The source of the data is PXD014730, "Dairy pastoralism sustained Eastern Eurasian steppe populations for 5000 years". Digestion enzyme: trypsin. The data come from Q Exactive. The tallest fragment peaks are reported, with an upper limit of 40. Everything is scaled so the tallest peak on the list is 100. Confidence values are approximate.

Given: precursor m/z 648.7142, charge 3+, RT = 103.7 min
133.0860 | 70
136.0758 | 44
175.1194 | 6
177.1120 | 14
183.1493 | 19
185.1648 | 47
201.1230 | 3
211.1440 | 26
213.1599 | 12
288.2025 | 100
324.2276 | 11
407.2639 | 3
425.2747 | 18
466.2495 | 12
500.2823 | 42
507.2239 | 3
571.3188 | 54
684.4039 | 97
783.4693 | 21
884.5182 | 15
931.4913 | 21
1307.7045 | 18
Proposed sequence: VIPLLTPYYTVIAPDLR [high, 99%]
Mods: none | Molecular formula: C94H150N20O24 | Calculated mass: 1943.1132 Da | Backbone bonds with an ion: 9 of 16 | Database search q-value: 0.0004
Interpreted peaks:
- y1, 175.12
- y2, 288.20
- y4, 500.28
- y5, 571.32
- y6, 684.40
- y7, 783.47
- y8, 884.52
- y11, 1307.70
- b2, 213.16
- a2, 185.16
- internal IP-CO, 183.15
- internal TV, 201.12
- internal IP, 211.14
- internal IPL, 324.23
- internal PLLT, 425.27
- immonium Y, 136.08